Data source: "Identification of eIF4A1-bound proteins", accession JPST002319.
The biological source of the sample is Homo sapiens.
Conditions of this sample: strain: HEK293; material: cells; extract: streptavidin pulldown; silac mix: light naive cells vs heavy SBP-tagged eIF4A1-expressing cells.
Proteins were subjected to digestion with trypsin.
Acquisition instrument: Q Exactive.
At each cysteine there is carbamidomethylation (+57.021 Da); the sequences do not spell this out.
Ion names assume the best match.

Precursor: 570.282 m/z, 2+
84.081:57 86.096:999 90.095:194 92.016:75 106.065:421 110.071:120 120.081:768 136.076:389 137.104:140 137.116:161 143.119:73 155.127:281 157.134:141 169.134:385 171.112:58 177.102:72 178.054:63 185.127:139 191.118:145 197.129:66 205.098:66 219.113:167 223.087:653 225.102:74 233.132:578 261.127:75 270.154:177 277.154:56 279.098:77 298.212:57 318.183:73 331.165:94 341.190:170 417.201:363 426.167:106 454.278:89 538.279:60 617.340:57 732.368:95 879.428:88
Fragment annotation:
ion	m/z
immonium L/I	86.10
immonium F	120.08
immonium Y	136.08
y1-H2O+	137.12
y1+	155.13
int(LA-CO)	157.13
int(LA)	185.13
b2-CH4SO+	197.13
a2+	233.13
b2+	261.13
y2+	270.15
int(YL)	277.15
int(DY)	279.10
y3+	341.19
int(FDY)	426.17
y4+	454.28
precursor-CH4SO++	538.28
y5+	617.34
y6+	732.37
y7+	879.43
Peptide: M[Oxidation]LFDYLADK[Label:13C(6)15N(2)] (99%)
Modifications: oxidation on M1 and a heavy SILAC label on K9
Formula: C46[13C]6H78N8[15N]2O16S
Intensity explained: 58%
Bond coverage: 7 of 8
Protein match: Eukaryotic translation initiation factor 3 subunit E (EIF3E, P60228)
Measured neutral mass: 1138.549 Da
Order taken from the database: M1-L2